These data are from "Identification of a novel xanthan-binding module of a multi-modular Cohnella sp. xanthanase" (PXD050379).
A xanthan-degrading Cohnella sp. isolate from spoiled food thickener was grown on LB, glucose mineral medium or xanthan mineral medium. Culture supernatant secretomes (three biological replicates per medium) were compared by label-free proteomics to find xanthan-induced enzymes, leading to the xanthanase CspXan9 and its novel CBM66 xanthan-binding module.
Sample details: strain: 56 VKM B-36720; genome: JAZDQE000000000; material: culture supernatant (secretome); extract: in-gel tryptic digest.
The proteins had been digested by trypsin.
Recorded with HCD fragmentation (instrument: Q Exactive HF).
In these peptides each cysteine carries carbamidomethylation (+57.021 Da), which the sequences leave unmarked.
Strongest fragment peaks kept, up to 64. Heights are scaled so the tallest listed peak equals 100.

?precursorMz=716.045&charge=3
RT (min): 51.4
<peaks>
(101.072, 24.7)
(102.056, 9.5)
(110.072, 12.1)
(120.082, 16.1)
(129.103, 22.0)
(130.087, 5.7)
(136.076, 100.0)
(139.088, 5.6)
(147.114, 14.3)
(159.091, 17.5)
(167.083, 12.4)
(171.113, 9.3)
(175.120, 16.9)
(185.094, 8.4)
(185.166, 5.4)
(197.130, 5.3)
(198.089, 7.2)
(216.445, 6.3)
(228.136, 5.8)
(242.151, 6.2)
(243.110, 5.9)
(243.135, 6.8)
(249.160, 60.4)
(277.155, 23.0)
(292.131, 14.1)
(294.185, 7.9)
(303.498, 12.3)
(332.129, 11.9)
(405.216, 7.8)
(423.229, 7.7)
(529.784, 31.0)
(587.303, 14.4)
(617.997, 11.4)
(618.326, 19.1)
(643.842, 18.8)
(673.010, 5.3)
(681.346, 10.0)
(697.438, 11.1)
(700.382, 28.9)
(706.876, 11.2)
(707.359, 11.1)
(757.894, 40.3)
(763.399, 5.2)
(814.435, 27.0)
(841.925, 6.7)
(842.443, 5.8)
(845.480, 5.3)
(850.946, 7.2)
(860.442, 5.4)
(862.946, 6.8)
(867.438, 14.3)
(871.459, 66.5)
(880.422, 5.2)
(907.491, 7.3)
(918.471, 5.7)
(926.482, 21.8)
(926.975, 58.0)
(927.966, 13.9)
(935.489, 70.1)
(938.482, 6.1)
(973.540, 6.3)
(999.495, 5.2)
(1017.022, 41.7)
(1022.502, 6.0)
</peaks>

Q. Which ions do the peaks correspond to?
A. Imm-Y at 136.08, y15++ at 935.49, y14++ at 871.46, a2 at 249.16, y15-NH3++ at 926.98, y16++ at 1017.02, y12++ at 757.89, y8++ at 529.78, y11++ at 700.38, y13++ at 814.44, Imm-Q at 101.07, b2 at 277.16, y15-H2O++ at 926.48, y10++ at 643.84, y1 at 175.12, y9++ at 587.30, internal-YQ at 292.13, Imm-E at 102.06, b3 at 405.22, y14-NH3++ at 862.95, b8 at 973.54, internal-QN at 243.11, internal-NL at 228.14, b7-H2O at 842.44, b7 at 860.44, b14++ at 880.42

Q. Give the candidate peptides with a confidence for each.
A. IYQNLDILDEREQEVIR, very high

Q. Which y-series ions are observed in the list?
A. y1, y8, y9, y10, y11, y12, y13, y14, y15 and y16.

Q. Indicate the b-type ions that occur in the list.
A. b2, b3, b7, b8 and b14.

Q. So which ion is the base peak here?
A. m/z 136.076 is labelled Imm-Y, which refers to the immonium ion of tyrosine.